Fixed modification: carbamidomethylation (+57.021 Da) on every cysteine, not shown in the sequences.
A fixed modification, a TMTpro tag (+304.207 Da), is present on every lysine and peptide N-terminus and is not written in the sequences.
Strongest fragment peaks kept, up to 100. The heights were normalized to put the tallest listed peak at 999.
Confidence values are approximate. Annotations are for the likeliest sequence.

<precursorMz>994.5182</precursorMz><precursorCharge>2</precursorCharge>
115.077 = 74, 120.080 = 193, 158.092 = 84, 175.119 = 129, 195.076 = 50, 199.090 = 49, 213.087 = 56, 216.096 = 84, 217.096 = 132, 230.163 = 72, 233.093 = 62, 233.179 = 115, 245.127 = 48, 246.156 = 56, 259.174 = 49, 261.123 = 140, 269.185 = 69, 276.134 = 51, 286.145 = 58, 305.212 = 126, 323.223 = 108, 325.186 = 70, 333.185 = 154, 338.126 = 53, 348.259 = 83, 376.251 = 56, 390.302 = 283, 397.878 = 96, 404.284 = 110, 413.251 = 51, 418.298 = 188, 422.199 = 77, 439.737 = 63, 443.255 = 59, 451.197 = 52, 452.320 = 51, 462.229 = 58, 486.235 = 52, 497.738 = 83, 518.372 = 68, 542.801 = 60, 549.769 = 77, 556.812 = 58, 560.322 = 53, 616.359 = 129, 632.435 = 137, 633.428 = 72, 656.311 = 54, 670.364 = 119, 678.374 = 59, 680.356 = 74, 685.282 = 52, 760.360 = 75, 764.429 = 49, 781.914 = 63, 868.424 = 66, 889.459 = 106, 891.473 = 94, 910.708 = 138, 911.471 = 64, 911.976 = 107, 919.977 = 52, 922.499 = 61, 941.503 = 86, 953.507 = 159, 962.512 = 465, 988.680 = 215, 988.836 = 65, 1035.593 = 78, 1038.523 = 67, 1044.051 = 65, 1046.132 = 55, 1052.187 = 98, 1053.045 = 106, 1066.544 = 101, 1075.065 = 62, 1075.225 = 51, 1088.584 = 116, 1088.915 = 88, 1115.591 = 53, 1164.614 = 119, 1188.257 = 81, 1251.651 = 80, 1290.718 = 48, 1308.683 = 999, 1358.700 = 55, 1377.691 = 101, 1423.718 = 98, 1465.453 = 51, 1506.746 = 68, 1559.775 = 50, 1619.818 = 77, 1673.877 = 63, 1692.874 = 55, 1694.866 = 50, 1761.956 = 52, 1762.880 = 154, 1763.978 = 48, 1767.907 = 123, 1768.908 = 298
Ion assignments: [(175.12, "y1"), (246.16, "y2"), (333.19, "y3"), (462.23, "y4"), (922.50, "y8"), (1035.59, "y9"), (1164.61, "y10"), (1251.65, "y11"), (1308.68, "y12"), (1423.72, "y13"), (418.30, "b1"), (680.36, "b3"), (1066.54, "b7"), (158.09, "y1-NH3"), (1506.75, "y14-CH4SO"), (616.36, "b3-CH4SO"), (889.46, "b6-CH4SO"), (390.30, "a1"), (120.08, "immonium F"), (305.21, "cleaved tag")]
Call: LM[Oxidation]DGSEIFSLLESAR (0.99)
Modified residues: oxidation on M2; Theoretical neutral mass: 1987.0257 Da; Precursor mass error: -1.9 ppm; Share of listed intensity explained: 32%; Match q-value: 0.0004; Organism: Homo sapiens; Order not fixed by the main ion series: F8-L11

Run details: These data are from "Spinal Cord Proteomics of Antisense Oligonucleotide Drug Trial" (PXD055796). Taxonomy: Homo sapiens. Sample conditions: run type: fraction series; material: spinal cord tissue; extract: high-pH reversed-phase peptide fraction; fraction: 05. The proteins were cleaved with trypsin. Acquired on Orbitrap Astral with HCD.